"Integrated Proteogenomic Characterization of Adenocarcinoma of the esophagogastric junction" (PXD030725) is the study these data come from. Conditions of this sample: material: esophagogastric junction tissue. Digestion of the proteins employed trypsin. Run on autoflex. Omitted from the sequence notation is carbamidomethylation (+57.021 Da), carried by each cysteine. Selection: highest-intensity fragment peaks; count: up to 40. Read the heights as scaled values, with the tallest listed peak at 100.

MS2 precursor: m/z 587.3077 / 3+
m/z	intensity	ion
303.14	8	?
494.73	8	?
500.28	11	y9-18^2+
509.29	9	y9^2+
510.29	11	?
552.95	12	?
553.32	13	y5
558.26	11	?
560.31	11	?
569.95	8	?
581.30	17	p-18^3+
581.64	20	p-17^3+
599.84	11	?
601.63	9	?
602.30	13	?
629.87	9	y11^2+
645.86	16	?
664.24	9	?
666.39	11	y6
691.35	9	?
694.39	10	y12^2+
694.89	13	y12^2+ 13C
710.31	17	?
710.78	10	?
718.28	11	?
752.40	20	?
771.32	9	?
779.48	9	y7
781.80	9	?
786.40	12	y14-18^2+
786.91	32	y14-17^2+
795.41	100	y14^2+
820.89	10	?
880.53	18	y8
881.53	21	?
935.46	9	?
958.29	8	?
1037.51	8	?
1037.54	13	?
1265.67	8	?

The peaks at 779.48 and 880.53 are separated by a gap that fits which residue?
Taking the difference yields 101.05, in agreement with threonine (T), residue mass 101.05.

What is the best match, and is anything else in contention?
#1 GLSDEQIHTILQVLGH 0.99